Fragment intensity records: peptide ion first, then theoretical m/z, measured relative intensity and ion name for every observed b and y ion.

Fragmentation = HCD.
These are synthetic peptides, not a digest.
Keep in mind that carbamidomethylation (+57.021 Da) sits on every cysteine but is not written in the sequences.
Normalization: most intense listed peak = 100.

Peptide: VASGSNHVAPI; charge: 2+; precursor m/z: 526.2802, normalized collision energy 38
#1 132.102	1 = y1
#2 171.113	38 = b2
#3 229.155	100 = y2
#4 258.145	2 = b3
#5 300.192	6 = y3
#6 315.166	1 = b4
#7 327.154	2 = b7(2+)
#8 376.688	1 = b8(2+)
#9 402.198	1 = b5
#10 412.206	1 = b9(2+)
#11 516.241	1 = b6
#12 650.362	1 = y6
#13 653.300	61 = b7
#14 737.394	1 = y7
#15 752.369	10 = b8
#16 794.416	1 = y8
#17 823.406	8 = b9
#18 881.448	5 = y9
#19 952.485	4 = y10

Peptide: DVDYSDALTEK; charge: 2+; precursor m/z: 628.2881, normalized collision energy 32
#1 147.113	17 = y1
#2 215.103	72 = b2
#3 276.155	9 = y2
#4 330.130	46 = b3
#5 377.203	43 = y3
#6 490.287	18 = y4
#7 493.193	2 = b4
#8 561.324	26 = y5
#9 580.225	2 = b5
#10 676.351	22 = y6
#11 763.383	77 = y7
#12 926.447	41 = y8
#13 1041.474	100 = y9

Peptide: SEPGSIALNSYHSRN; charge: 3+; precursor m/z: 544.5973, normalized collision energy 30
#1 133.061	19 = y1
#2 217.082	40 = b2
#3 257.130	9 = y4(2+)
#4 338.662	3 = y5(2+)
#5 376.194	16 = y3
#6 382.178	6 = y6(2+)
#7 439.199	10 = y7(2+)
#8 495.741	9 = y8(2+)
#9 513.253	24 = y4
#10 531.260	36 = y9(2+)
#11 587.802	14 = y10(2+)
#12 631.318	30 = y11(2+)
#13 659.829	47 = y12(2+)
#14 676.316	10 = y5
#15 708.355	100 = y13(2+)
#16 755.393	4 = b8
#17 763.348	21 = y6
#18 877.391	19 = y7
#19 990.475	15 = y8
#20 1061.512	18 = y9

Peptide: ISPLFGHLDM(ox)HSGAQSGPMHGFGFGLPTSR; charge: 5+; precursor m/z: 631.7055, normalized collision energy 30
#1 175.119	8 = y1
#2 201.123	30 = b2
#3 230.629	50 = y4(2+)
#4 262.151	4 = y2
#5 298.176	4 = b3
#6 363.199	19 = y3
#7 460.251	100 = y4
#8 573.336	2 = y5
#9 588.301	9 = y11(2+)
#10 615.350	5 = b6
#11 630.357	11 = y6
#12 704.838	4 = b13(2+)
#13 725.335	3 = b21(3+)
#14 725.667	9 = y21(3+)
#15 730.859	6 = y14(2+)
#16 740.356	14 = b14(2+)
#17 764.009	3 = y22(3+)
#18 774.358	10 = b22(3+)
#19 774.375	10 = y15(2+)
#20 793.365	4 = b23(3+)
#21 801.704	4 = y23(3+)
#22 834.447	13 = y8
#23 838.404	2 = y16(2+)
#24 861.395	8 = b25(3+)
#25 866.397	5 = y25(3+)
#26 902.433	7 = y18(2+)
#27 915.420	9 = y26(3+)
#28 945.949	6 = y19(2+)
#29 981.515	5 = y9
#30 1038.537	13 = y10

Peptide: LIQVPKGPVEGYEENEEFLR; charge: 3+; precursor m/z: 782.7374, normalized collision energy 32
#1 175.119	28 = y1
#2 227.175	42 = b2
#3 288.203	16 = y2
#4 355.234	81 = b3
#5 417.266	2 = b8(2+)
#6 435.271	28 = y3
#7 454.302	16 = b4
#8 559.832	1 = b11(2+)
#9 564.314	30 = y4
#10 693.357	23 = y5
#11 736.472	5 = b7
#12 805.870	2 = y13(2+)
#13 807.400	44 = y6
#14 834.381	6 = y14(2+)
#15 898.429	11 = y15(2+)
#16 932.593	7 = b9
#17 936.442	60 = y7
#18 946.955	100 = y16(2+)
#19 996.489	21 = y17(2+)
#20 1060.518	9 = y18(2+)
#21 1065.485	57 = y8
#22 1118.657	18 = b11
#23 1228.548	9 = y9
#24 1281.720	2 = b12
#25 1285.570	24 = y10
#26 1414.612	9 = y11
#27 1513.681	1 = y12
#28 1610.733	4 = y13
#29 1667.755	8 = y14

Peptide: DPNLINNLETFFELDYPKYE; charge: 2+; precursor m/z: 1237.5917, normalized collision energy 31
#1 213.087	21 = b2
#2 327.130	90 = b3
#3 440.214	90 = b4
#4 536.271	100 = y4
#5 553.298	53 = b5
#6 699.335	42 = y5
#7 781.384	15 = b7
#8 814.362	14 = y6
#9 927.446	15 = y7
#10 1056.488	17 = y8
#11 1203.557	10 = y9
#12 1921.885	14 = y15

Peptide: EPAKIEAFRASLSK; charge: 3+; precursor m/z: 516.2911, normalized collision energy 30
#1 147.113	70 = y1
#2 227.103	5 = b2
#3 234.145	31 = y2
#4 298.140	2 = b3
#5 434.261	3 = y4
#6 440.256	38 = y8(2+)
#7 504.777	58 = y9(2+)
#8 539.319	4 = b5
#9 561.319	100 = y10(2+)
#10 625.367	40 = y11(2+)
#11 657.364	12 = b12(2+)
#12 660.885	58 = y12(2+)
#13 661.399	37 = y6
#14 700.880	38 = b13(2+)
#15 709.412	8 = y13(2+)
#16 739.398	20 = b7
#17 879.505	6 = y8
#18 1008.547	4 = y9
#19 1121.631	4 = y10